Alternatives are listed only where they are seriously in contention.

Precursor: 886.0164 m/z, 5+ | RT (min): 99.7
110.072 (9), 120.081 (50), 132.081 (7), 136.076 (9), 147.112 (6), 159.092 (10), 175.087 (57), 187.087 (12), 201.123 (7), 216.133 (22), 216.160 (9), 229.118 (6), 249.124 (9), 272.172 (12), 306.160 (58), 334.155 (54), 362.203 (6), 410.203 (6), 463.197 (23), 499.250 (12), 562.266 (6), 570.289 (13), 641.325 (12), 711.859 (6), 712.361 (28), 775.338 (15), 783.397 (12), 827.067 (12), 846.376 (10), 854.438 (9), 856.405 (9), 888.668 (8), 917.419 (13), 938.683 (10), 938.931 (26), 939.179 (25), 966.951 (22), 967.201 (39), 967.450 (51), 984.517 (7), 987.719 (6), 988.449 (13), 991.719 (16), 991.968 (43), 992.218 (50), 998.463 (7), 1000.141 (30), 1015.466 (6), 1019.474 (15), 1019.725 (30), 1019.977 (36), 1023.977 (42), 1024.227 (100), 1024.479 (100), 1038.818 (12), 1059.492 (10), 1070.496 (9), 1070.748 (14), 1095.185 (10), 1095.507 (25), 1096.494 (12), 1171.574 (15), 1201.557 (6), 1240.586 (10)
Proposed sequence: FWEVISDEHGIDPTGTYHGDSDLQLERINVYYNEATGGK
Conf.: fairly confident
Mods: none | Chemical formula: C196H285N51O67 | Theoretical neutral mass: 4425.0462 Da | Precursor mass error: -0.1 ppm | Source protein: Tubulin beta-4B chain (Tubb4b, P68372) | Protein positions: 20-58 | Observed mass: 4425.046 Da
Assigned peaks: 110.072 Imm-H; 120.081 Imm-F; 136.076 Imm-Y; 147.112 y1; 159.092 Imm-W; 306.160 a2; 334.155 b2; 362.203 y4; 463.197 b3; 562.266 b4; 827.067 y22³⁺; 984.517 y17²⁺; 988.449 b8-H2O; 1000.141 y27³⁺; 1095.185 y30³⁺; 1171.574 y21²⁺

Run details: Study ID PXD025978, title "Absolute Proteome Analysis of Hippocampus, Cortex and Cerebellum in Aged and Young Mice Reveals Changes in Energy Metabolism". Taxonomy: Mus musculus. Sample details: strain: C57BL/10J; extract: SDS lysate, MED FASP LysC and trypsin digest. Cleaved with trypsin. Acquisition details: instrument Q Exactive HF, fragmentation HCD.